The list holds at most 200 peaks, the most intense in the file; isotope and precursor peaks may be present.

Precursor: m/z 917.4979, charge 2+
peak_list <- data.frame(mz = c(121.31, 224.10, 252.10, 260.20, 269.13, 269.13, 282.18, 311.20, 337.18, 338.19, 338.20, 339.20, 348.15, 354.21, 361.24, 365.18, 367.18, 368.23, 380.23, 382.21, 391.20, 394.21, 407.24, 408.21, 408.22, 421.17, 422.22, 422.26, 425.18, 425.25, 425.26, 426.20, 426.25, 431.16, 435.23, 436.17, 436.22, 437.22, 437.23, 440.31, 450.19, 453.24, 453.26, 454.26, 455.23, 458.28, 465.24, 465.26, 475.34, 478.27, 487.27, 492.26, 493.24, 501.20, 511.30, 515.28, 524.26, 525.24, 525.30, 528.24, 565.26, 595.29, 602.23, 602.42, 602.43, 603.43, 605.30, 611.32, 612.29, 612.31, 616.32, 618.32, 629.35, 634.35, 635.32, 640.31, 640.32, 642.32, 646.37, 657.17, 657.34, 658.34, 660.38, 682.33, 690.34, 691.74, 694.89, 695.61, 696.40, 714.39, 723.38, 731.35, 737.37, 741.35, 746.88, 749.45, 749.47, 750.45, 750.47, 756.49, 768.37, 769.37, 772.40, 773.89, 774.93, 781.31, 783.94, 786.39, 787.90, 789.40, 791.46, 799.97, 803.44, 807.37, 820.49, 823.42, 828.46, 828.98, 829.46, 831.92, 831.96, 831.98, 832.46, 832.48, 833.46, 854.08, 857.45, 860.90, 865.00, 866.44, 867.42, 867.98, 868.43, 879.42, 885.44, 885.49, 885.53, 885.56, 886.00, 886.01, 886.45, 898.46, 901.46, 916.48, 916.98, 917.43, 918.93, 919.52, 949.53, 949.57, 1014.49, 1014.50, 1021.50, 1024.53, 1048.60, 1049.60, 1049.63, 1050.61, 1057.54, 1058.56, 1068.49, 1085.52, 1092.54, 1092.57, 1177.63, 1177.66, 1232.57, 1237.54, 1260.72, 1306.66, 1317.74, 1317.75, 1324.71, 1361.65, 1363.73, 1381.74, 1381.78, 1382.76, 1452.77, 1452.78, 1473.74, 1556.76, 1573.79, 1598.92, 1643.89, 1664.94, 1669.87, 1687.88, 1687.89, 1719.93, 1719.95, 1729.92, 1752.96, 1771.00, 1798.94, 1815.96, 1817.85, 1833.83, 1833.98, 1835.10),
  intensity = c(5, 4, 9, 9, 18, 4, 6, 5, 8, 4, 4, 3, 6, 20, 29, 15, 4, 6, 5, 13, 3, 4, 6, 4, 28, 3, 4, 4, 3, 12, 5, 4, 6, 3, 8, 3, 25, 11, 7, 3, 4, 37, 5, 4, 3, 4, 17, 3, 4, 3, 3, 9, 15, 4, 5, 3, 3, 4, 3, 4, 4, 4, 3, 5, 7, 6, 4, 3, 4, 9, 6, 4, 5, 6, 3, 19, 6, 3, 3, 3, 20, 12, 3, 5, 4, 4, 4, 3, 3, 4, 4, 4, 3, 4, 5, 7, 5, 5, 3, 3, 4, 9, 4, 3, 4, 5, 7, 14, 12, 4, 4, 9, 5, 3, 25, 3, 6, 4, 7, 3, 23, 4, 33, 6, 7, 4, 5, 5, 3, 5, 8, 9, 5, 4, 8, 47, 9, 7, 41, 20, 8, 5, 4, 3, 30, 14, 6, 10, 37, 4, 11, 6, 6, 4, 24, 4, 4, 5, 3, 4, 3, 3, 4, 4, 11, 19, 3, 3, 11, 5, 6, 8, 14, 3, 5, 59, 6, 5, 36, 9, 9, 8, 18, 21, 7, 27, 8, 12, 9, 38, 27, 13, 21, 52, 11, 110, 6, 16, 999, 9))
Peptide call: NGPLAGFEVEAM[+15.9949]KITLK
Confidence: 99%
Calculated monoisotopic mass: 1832.9706 Da; Precursor error: +5.8 ppm; Share of listed intensity explained: 65%; Bonds covered: 15 of 16; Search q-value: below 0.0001; Protein match: Elongation factor G (fusA, A0A3M7LG00)
Annotation: y2 at 260.20 | y3 at 361.24 | y5 at 602.43 | y6 at 749.45 | y7 at 820.49 | y8 at 949.53 | y9 at 1048.60 | y10 at 1177.66 | y11 at 1324.71 | y12 at 1381.74 | y13 at 1452.77 | y15(2+) at 831.96 | y16 at 1719.93 | b3 at 269.13 | b4 at 382.21 | b5 at 453.24 | b7 at 657.34 | b8 at 786.39 | b9 at 885.44 | b10 at 1014.49 | b11 at 1085.52 | b12 at 1232.57 | b14 at 1473.74 | b14(2+) at 737.37 | b15(2+) at 787.90 | b16 at 1687.88 | y7-64 at 756.49 | y11-64 at 1260.72 | y12-64 at 1317.74 | y12-18 at 1363.73 | y14-17(2+) at 774.93 | y15-64 at 1598.92 | b3-17 at 252.10 | b4-17 at 365.18 | b5-18 at 435.23 | b5-17 at 436.22 | b6-18 at 492.26 | b6-17 at 493.24 | b7-17 at 640.31 | b8-18 at 768.37 | b9-18 at 867.42 | b11-17 at 1068.49 | b15-18 at 1556.76 | b16-18 at 1669.87 | a4 at 354.21 | a5 at 425.25 | a9 at 857.45 | precursor-64(2+) at 885.49 | precursor at 1833.98 | int(PLA) at 282.18 | a5 isotope at 426.25 | b5-17 isotope at 437.23 | b7 isotope at 658.34 | y6 isotope at 750.45 | y15(2+) isotope at 832.46 | b9-18 isotope at 868.43 | precursor-64(2+) isotope at 886.00 | y9 isotope at 1049.60 | y9 2nd isotope at 1050.61

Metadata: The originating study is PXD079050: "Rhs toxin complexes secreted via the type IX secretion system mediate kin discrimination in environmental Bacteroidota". The sample comes from Chryseobacterium nematophagum. Sample details: material: culture supernatant (secreted proteins); time: overnight culture; extract: TCA precipitation. Digestion protease: trypsin. For these measurements the instrument was timsTOF HT.